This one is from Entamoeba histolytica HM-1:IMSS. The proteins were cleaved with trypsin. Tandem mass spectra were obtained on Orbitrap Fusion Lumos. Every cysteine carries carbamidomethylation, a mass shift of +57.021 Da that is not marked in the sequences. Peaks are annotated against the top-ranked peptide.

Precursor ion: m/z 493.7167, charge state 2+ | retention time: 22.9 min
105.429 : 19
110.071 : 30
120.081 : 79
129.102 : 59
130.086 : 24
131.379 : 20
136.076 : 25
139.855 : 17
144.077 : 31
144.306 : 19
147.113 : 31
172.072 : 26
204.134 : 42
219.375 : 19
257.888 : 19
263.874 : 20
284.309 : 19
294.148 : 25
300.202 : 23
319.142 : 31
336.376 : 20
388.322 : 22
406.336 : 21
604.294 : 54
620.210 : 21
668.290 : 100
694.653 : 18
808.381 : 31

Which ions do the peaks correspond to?
147.113 -> y1 | 204.134 -> y2 | 668.290 -> y6 | 172.072 -> b2 | 319.142 -> b3 | 129.102 -> y1-H2O | 130.086 -> y1-NH3 | 604.294 -> y6-CH4SO | 808.381 -> y8-CH4SO | 144.077 -> a2 | 120.081 -> immonium F

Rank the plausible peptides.
NGFSM[+15.9949]TEGK
Conf.: 99%

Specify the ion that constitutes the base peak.
The ion observed at m/z 668.290 is y6. It represents the last 6 residues (SMTEGK), charge 1+.

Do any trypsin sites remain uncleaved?
No missed cleavages.

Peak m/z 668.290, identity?
Ion: y6. m/z: 668.290. Corresponds to the last 6 residues (SMTEGK), charge 1+.